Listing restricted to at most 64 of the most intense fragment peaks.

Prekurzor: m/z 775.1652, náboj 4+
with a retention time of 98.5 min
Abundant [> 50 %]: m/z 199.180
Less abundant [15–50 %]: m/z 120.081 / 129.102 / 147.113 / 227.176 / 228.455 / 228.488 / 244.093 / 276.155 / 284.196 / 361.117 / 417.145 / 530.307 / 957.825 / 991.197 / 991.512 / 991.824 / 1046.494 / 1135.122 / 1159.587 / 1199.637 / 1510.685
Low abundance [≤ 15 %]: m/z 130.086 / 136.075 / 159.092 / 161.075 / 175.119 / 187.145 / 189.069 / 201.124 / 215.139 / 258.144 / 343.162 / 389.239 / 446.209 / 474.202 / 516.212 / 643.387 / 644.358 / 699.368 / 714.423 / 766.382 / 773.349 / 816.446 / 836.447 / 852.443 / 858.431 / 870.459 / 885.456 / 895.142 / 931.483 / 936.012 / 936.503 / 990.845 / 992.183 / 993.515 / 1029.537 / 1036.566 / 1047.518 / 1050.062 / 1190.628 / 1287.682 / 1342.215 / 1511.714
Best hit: LLGMGDIEGLIDKVNELKLDDNEALIEK
Confidence: 99%
PTMs: none
Precursor mass error: +1.7 ppm
Bonds covered: 16 of 27
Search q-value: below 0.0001
Taxon: Homo sapiens
Precursor neutral mass: 3096.632 Da
Order not fixed by the main ion series: G5-I7, G9-L10, K13-L17, N22-L25
Peaks accounted for: [(129.102, "y1-H2O"), (130.086, "y1-NH3"), (147.113, "y1"), (161.075, "int GM-CO"), (189.069, "int GM"), (199.180, "a2"), (227.176, "b2"), (244.093, "int NE"), (258.144, "y2-H2O"), (276.155, "y2"), (284.196, "b3"), (343.162, "int VNE"), (361.117, "int GMGD"), (389.239, "y3"), (816.446, "y7"), (895.142, "y24+++"), (931.483, "y8"), (936.012, "y16++"), (957.825, "y26+++"), (993.515, "y17++"), (1046.494, "y9"), (1050.062, "y18++"), (1135.122, "y20++"), (1159.587, "y10"), (1190.628, "y21-H2O++"), (1199.637, "y21++"), (1287.682, "y11"), (1342.215, "y24++")]

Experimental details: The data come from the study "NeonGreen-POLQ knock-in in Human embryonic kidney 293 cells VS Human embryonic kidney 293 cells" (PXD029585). The sample is from Homo sapiens. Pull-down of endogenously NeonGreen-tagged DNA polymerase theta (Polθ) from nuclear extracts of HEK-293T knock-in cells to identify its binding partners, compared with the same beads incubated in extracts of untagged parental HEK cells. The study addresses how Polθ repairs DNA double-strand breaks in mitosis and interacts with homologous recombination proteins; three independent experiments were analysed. Proteolytic enzyme: trypsin. The mass spectrometer used was Orbitrap Exploris 480, with HCD as the fragmentation method.